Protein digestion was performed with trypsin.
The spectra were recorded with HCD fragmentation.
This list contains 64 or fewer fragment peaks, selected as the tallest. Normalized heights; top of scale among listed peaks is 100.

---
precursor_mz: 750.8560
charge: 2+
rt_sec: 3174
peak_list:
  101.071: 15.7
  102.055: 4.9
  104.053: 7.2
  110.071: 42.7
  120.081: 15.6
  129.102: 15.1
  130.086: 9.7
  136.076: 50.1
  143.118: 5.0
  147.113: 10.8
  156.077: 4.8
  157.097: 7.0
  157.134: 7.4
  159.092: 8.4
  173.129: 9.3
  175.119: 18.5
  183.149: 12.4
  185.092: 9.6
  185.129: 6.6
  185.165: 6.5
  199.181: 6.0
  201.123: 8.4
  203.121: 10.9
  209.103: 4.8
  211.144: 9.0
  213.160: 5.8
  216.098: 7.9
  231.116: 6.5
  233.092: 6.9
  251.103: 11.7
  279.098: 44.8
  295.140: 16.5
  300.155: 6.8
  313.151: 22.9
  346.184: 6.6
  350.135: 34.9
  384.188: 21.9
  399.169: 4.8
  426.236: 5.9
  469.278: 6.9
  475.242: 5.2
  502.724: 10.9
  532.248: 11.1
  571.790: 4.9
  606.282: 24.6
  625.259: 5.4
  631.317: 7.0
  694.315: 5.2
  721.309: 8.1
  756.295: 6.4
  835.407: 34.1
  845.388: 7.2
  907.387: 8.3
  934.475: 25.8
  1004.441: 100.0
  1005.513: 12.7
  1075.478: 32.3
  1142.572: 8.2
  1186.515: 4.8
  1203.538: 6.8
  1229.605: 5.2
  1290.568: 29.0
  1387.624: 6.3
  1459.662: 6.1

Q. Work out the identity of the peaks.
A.
* 175.119 = y1
* 475.242 = y3
* 606.282 = y4
* 721.309 = y5
* 907.387 = y6
* 1004.441 = y7
* 502.724 = y7^2+
* 1075.478 = y8
* 1203.538 = y9
* 1290.568 = y10
* 1387.624 = y11
* 694.315 = y11^2+
* 211.144 = b2
* 426.236 = b4
* 1186.515 = y9-NH3
* 183.149 = a2
* 295.140 = PSQ-H2O internal
* 313.151 = PSQ internal
* 384.188 = PSQA internal
* 399.169 = PWD internal
* 101.071 = imm. Q
* 104.053 = imm. M
* 159.092 = imm. W

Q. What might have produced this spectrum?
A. IPSQAPWDMWNR, 0.99